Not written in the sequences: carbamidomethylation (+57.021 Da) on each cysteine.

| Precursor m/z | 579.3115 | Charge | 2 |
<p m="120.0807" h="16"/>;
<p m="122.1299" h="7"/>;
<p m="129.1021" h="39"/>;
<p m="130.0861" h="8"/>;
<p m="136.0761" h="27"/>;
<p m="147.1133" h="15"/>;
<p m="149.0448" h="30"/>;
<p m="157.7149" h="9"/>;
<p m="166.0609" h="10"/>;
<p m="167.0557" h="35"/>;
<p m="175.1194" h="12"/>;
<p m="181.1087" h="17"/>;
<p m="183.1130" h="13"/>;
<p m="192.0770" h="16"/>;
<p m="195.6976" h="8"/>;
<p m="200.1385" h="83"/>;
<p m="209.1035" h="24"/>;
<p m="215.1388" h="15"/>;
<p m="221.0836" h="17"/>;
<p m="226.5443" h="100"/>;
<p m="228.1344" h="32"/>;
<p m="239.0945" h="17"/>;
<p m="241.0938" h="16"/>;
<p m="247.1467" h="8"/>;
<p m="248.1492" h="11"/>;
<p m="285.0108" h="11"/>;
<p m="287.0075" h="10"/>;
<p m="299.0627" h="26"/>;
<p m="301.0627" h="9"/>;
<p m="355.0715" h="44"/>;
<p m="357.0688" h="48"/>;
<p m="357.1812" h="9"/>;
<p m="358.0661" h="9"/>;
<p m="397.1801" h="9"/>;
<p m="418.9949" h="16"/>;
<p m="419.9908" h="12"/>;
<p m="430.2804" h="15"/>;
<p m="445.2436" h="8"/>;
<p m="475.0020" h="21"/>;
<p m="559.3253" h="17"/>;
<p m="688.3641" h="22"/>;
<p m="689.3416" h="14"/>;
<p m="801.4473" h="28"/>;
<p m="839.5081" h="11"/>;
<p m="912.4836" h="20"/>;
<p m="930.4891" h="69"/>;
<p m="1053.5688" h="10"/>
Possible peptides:
1. NIELEEALAR, confident
PTMs: none
Chemical formula: C49H84N14O18
Theoretical neutral mass: 1156.6088 Da
Precursor error: -0.3 ppm
Matched intensity: 30%
Bonds covered: 7 of 9
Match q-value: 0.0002
Measured neutral mass: 1156.608 Da
Residues the ladder does not order: N1-I2, A7-L8
Peak identities:
  175.12 y1
  200.14 a2
  228.13 b2
  357.18 b3
  430.28 y4
  559.33 y5
  688.36 y6
  801.45 y7
  912.48 b8
  930.49 y8

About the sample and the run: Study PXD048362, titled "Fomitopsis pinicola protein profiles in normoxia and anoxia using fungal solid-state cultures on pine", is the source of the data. The biological material was derived from Fomitopsis pinicola. The enzyme used for digestion was trypsin. Acquisition was done on Orbitrap Exploris 480.